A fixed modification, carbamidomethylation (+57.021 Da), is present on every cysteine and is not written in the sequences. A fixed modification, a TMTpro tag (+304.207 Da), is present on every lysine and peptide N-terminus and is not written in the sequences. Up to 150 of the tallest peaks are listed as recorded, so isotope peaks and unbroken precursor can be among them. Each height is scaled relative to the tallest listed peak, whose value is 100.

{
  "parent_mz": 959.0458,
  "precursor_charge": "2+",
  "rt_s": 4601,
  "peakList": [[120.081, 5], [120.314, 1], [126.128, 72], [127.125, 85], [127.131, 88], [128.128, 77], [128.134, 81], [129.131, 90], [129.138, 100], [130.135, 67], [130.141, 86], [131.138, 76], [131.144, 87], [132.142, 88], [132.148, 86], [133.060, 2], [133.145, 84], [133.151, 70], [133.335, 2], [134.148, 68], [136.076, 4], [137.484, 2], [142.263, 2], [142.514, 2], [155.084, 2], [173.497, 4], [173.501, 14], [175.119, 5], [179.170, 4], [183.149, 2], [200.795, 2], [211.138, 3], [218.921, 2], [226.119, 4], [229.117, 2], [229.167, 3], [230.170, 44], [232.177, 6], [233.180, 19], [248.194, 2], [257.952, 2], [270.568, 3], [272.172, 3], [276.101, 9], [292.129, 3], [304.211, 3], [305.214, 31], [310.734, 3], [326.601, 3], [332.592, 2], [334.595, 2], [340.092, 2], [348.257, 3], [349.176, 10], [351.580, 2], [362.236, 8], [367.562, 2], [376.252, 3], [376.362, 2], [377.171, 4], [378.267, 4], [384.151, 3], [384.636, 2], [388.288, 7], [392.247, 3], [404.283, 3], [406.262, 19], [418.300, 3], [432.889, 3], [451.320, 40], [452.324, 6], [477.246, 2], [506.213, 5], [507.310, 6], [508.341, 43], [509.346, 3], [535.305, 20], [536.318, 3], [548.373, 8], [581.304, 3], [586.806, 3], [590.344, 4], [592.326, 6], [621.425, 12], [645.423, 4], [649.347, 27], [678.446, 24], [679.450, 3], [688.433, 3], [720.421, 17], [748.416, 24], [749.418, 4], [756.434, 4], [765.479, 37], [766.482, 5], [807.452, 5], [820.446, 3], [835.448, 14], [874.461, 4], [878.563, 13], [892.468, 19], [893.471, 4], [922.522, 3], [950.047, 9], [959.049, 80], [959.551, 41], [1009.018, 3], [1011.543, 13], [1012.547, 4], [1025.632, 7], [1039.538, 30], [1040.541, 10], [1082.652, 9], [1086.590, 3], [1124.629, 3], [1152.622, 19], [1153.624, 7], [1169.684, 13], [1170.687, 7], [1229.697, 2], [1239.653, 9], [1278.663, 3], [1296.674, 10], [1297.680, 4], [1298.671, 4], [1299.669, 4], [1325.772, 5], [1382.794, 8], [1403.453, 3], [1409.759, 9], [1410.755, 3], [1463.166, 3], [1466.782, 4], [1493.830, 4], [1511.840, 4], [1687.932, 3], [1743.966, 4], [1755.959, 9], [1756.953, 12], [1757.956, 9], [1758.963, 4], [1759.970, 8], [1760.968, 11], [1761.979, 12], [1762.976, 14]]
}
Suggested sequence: TEGGVSGFISGLGK
Assignment confidence: 0.99
Mods: only the fixed ones; Molecular formula: C73[13C]14H143N17[15N]4O26; Precursor error: -4.9 ppm; Explained intensity: 84%; Bond coverage: 13 of 13; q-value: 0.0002
What each peak is:
- 129.14: reporter ion
- 129.13: reporter ion
- 127.13: reporter ion
- 132.14: reporter ion
- 131.14: reporter ion
- 132.15: reporter ion
- 130.14: reporter ion
- 127.13: reporter ion
- 133.15: reporter ion
- 128.13: reporter ion
- 959.05: parent++
- 128.13: reporter ion
- 131.14: reporter ion
- 126.13: reporter ion
- 133.15: reporter ion
- 134.15: reporter ion
- 130.14: reporter ion
- 508.34: y2
- 959.55: parent++ M+1
- 451.32: y1
- 765.48: y5
- 305.21: intact tag
- 1039.54: b8
- 649.35: b4
- 748.42: b5
- 678.45: y4
- 535.31: b2
- 892.47: b7
- 406.26: b1
- 1152.62: b9
- 720.42: a5
- 835.45: b6
- 878.56: y6
- 1011.54: a8
- 1169.68: y9
- 621.43: y3
- 1040.54: b8 M+1
- 1296.67: b11
- 950.05: parent-H2O++
- 1409.76: b12
- 1082.65: y8
- 1239.65: b10
- 1382.79: y12
- 1025.63: y7
- 1153.62: b9 M+1
- 1170.69: y9 M+1
- 452.32: y1 M+1
- 592.33: b3
- 507.31: a2
- 120.08: immonium F
- 766.48: y5 M+1
- 1325.77: y11
- 807.45: a6
- 1012.55: a8 M+1
- 1511.84: y13
- 1297.68: b11 M+1
- 749.42: b5 M+1
- 1466.78: b13
- 893.47: b7 M+1
- 378.27: a1
- 1493.83: y13-H2O
- 874.46: b7-H2O
- 1278.66: b11-H2O
- 509.35: y2 M+1
- 679.45: y4 M+1
- 1410.76: b12 M+1
- 292.13: internal-SGF
- 1124.63: a9

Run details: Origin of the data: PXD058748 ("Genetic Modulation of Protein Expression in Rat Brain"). Sample organism: Rattus norvegicus. The sample: material: whole brain. Enzyme used for proteolysis: trypsin. MS/MS on Orbitrap Fusion, fragmentation by HCD.